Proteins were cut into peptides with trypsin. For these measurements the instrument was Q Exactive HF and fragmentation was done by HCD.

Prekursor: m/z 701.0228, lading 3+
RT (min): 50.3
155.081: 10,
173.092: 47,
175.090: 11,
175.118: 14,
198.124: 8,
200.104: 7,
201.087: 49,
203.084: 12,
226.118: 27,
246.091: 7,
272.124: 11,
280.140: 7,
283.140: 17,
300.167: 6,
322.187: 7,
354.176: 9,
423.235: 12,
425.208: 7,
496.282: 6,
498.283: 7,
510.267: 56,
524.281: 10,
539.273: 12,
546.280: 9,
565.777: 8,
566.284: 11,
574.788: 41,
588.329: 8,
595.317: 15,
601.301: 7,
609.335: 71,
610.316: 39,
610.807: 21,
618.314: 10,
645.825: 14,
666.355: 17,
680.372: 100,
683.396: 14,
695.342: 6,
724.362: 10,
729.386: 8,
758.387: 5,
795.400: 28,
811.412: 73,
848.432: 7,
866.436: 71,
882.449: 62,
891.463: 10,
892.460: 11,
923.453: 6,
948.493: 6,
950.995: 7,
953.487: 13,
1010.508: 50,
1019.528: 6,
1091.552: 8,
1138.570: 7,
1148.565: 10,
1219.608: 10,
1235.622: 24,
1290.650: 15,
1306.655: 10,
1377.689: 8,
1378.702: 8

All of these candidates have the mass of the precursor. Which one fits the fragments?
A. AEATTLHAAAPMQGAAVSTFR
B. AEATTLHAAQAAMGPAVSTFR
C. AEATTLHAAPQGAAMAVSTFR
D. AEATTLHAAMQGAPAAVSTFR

C, i.e. AEATTLHAAPQGAAMAVSTFR. Counting the matched b and y ions gives 16 for A, 16 for B, 28 for C and 16 for D.

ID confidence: 0.99
Identified fragments: 175.12 is y1+; 322.19 is y2+; 423.24 is y3+; 510.27 is y4+; 609.34 is y5+; 680.37 is y6+; 811.41 is y7+; 882.45 is y8+; 953.49 is y9+; 1010.51 is y10+; 1138.57 is y11+; 1235.62 is y12+; 618.31 is y12++; 1306.66 is y13+; 1377.69 is y14+; 951.00 is y19++; 201.09 is b2+; 272.12 is b3+; 724.36 is b7+; 795.40 is b8+; 866.44 is b9+; 1091.55 is b11+; 546.28 is b11++; 1148.57 is b12+; 574.79 is b12++; 1219.61 is b13+; 1290.65 is b14+; 645.83 is b14++; 848.43 is b9-H2O+; 565.78 is b12-H2O++; 601.30 is b13-H2O++; 173.09 is a2+; 695.34 is prec-NH3+++; 175.09 is int AM-CO; 198.12 is int PQ-CO; 200.10 is int GAA; 203.08 is int AM; 226.12 is int PQ; 280.14 is int HAA; 283.14 is int PQG; 354.18 is int APQG; 566.28 is b12-H2O++ isotope; 1378.70 is y14+ isotope